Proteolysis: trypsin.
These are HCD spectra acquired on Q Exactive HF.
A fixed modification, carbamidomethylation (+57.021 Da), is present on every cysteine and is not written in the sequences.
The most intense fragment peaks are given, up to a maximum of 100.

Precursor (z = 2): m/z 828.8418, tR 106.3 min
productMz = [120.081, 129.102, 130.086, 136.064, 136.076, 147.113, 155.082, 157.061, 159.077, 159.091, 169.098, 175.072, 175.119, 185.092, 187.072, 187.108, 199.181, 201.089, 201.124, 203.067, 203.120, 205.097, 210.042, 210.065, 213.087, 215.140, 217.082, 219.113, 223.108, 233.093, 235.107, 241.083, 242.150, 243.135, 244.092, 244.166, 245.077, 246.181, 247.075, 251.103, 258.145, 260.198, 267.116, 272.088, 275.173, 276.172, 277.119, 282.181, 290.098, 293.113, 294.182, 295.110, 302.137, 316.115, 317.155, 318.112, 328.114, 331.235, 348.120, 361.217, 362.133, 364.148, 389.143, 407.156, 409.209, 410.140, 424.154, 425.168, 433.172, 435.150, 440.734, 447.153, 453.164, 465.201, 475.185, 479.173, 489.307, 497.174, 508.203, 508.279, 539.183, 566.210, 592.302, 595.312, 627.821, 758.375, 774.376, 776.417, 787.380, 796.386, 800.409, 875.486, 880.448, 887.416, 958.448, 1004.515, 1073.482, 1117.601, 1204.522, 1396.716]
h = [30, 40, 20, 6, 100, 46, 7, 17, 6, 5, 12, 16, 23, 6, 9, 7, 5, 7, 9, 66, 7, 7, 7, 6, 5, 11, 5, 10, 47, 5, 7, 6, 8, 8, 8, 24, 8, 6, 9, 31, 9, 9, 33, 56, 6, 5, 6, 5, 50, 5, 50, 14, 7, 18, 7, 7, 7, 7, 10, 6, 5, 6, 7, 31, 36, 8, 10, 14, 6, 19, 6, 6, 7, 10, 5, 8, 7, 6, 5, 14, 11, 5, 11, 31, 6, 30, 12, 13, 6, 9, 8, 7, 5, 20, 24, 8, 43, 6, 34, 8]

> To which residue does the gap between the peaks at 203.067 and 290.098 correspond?
The separation is 87.031, consistent with serine (S) at residue mass 87.032.

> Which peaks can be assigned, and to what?
imm(F) (120.081) | y1-H2O (129.102) | y1-NH3 (130.086) | imm(Y) (136.076) | y1 (147.113) | int DA-CO (159.077) | int SV-H2O (169.098) | a2 (175.072) | int DA (187.072) | int SV (187.108) | int AE (201.089) | b2 (203.067) | int SY-CO (223.108) | int SY-H2O (233.093) | int MD (247.075) | int SY (251.103) | int YM-CO (267.116) | b3-H2O (272.088) | y2-H2O (276.172) | b3 (290.098) | int EY (293.113) | y2 (294.182) | int YM (295.110) | int SVD (302.137) | int DAE (316.115) | int MDA (318.112) | y3 (409.209) | int YMD (410.140) | a4 (425.168) | b4-H2O (435.150) | int MDAE (447.153) | b4 (453.164) | int YSVD (465.201) | int DSYM (497.174) | y4 (508.279) | y5 (595.312) | y6 (758.375) | y7 (887.416) | y8 (958.448) | y9 (1073.482) | y10 (1204.522)

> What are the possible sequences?
SDSYMDAEYSVDFK
Estimated confidence: 0.99

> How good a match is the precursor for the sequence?
The calculated m/z equals 828.8403; accordingly, the error equals +1.8 ppm.